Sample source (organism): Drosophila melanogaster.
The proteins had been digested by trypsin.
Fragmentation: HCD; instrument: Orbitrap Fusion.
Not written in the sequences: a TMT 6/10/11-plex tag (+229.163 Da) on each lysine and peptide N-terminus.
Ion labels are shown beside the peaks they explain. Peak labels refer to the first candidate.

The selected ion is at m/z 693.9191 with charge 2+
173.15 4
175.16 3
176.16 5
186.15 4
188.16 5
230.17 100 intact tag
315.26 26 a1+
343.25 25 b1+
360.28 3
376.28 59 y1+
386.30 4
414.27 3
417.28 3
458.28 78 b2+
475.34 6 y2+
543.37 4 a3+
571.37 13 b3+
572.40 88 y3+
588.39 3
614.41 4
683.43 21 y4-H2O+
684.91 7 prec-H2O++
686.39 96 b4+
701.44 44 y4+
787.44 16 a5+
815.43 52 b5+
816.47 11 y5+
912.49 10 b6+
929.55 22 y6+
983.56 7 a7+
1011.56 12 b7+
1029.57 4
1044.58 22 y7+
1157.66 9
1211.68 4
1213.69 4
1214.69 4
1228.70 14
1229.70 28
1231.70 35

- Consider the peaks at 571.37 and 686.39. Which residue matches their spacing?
  A residue mass of 115.03, that of aspartate (D), matches the observed gap of 115.02.

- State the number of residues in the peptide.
  Residue count: 8.

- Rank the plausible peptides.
  IDLDEPVK, probability 0.99

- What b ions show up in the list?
  b1, b2, b3, b4, b5, b6 and b7.

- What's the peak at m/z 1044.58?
  At m/z 1044.58 the ion is y7+, which denotes the last 7 residues (DLDEPVK), charge 1+.

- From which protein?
  Titin (sls, Q9I7U4), residues 13943 to 13950.